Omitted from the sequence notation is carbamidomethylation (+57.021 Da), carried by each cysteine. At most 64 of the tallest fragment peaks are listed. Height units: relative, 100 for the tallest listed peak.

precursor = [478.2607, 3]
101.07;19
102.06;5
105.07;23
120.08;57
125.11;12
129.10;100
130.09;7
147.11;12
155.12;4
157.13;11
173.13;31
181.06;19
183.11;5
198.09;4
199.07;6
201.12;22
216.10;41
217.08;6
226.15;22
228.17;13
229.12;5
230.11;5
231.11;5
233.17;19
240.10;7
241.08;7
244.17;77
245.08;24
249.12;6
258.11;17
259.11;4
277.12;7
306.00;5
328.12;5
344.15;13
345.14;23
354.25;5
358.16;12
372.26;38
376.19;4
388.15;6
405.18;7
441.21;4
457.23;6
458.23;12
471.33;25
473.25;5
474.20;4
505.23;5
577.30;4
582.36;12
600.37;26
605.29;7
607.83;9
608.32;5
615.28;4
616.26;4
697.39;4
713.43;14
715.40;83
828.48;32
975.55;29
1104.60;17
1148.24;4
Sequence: LSQEFIDEVKPK
Estimated confidence: 99%
Mods: none | Calculated monoisotopic mass: 1431.7609 Da | Precursor mass error: -0.5 ppm | Explained intensity: 84% | Protein: Glycine reductase complex component C subunit beta (Protein PC beta) (grdC, Q185M4) | Order not fixed by the main ion series: L1-S2
Ion assignments: 101.07 (Q immonium), 102.06 (E immonium), 120.08 (F immonium), 129.10 (y1-H2O), 130.09 (y1-NH3), 147.11 (y1), 173.13 (a2), 183.11 (b2-H2O), 198.09 (int SQ-H2O), 201.12 (b2), 216.10 (int SQ), 217.08 (int DE-CO), 226.15 (y2-H2O), 228.17 (int VK), 229.12 (int ID), 230.11 (int QE-CO), 240.10 (int QE-H2O), 244.17 (y2), 245.08 (int DE), 249.12 (int EF-CO), 258.11 (int QE), 259.11 (int EF-H2O), 277.12 (int EF), 344.15 (int DEV), 345.14 (int SQE), 354.25 (y3-H2O), 358.16 (int IDE), 372.26 (y3), 376.19 (int FID), 405.18 (int QEF), 457.23 (int IDEV), 458.23 (b4), 471.33 (y4), 505.23 (int EFID), 577.30 (a5), 582.36 (y5-H2O), 600.37 (y5), 605.29 (b5), 607.83 (y10-H2O++), 608.32 (y10-NH3++), 697.39 (y6-H2O), 715.40 (y6), 828.48 (y7), 975.55 (y8), 1104.60 (y9)

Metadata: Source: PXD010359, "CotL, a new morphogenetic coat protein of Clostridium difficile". organism=Clostridioides difficile 630. The sample: strain: 630; material: spores; extract: total spore proteins, urea 8 M. The digest was prepared with trypsin. Mass spectrometer: Q Exactive HF. Fragmentation method: HCD.